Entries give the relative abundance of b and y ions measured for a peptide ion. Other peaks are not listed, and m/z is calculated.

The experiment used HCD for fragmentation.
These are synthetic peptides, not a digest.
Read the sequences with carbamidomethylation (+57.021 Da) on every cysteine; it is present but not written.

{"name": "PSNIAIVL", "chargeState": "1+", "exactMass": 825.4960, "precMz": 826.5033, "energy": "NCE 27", "mz": [299.135,412.219,483.256,596.340,695.409], "intensity": [33.01,50.98,100.00,87.99,38.99], "annotation": ["b3","b4","b5","b6","b7"]}

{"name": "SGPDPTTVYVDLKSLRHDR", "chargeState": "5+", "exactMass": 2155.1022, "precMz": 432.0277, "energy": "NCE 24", "mz": [145.061,175.119,242.114,342.205,357.140,380.548,392.215,413.570,454.193,456.262,467.925,500.948,512.804,534.630,555.241,568.313,570.318,600.664,619.852,656.289,701.383,750.918,801.442], "intensity": [25.00,11.00,3.00,60.01,30.00,7.00,17.00,14.00,11.00,14.00,100.00,46.00,20.00,35.01,6.00,2.00,62.01,5.00,56.98,6.00,93.02,6.00,2.00], "annotation": ["b2","y1","b3","y8(3+)","b4","y9(3+)","y6(2+)","y10(3+)","b5","y7(2+)","y11(3+)","y12(3+)","y8(2+)","y13(3+)","b6","y14(3+)","y9(2+)","y15(3+)","y10(2+)","b7","y11(2+)","y12(2+)","y13(2+)"]}

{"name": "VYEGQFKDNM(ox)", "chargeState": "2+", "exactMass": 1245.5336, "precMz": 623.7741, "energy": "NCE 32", "mz": [166.053,263.139,280.096,392.182,395.123,523.218,670.286,798.345,855.367,984.409,1147.472], "intensity": [28.00,85.99,9.00,7.00,6.00,54.98,74.02,13.00,100.00,79.00,10.00], "annotation": ["y1","b2","y2","b3","y3","y4","y5","y6","y7","y8","y9"]}

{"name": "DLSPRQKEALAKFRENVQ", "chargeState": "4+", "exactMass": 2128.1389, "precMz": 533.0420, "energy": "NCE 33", "mz": [147.076,229.118,246.145,316.150,460.751,477.754,478.268,496.270,513.272,547.646,552.812,588.330,590.660,605.333,628.674,634.350,645.331,652.852,661.697,669.380,672.045,792.400,820.965,825.458,885.487,920.495,942.508,991.532], "intensity": [71.44,33.94,5.36,7.14,7.14,5.36,1.79,5.36,3.57,12.50,1.79,8.93,10.71,41.06,71.44,100.00,5.36,3.57,16.08,3.57,3.57,14.28,5.36,1.79,1.79,8.93,10.71,7.14], "annotation": ["y1","b2","y2","b3","y7(2+)","b8(2+)","y12(3+)","y8(2+)","b9(2+)","b14(3+)","y9(2+)","y10(2+)","b15(3+)","b11(2+)","b16(3+)","y16(3+)","y5","y11(2+)","b17(3+)","b12(2+)","y17(3+)","y6","b14(2+)","b7","b15(2+)","y7","b16(2+)","y8"]}

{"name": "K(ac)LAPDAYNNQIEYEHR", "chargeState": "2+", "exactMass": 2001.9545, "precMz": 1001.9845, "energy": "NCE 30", "mz": [175.119,284.197,312.178,355.234,441.220,567.314,604.284,718.831,733.326,801.414,824.871,846.410,860.390,974.469,1088.512,1157.559,1202.555,1365.618,1436.655,1551.682,1648.735,1719.772], "intensity": [20.00,71.00,40.99,100.00,16.00,3.00,30.00,9.00,31.01,2.00,41.99,23.00,31.01,11.00,21.00,3.00,32.01,22.00,17.00,3.00,46.00,15.00], "annotation": ["y1","b2","y2","b3","y3","b5","y4","y11(2+)","y5","b7","y13(2+)","y6","y14(2+)","y7","y8","b10","y9","y10","y11","y12","y13","y14"]}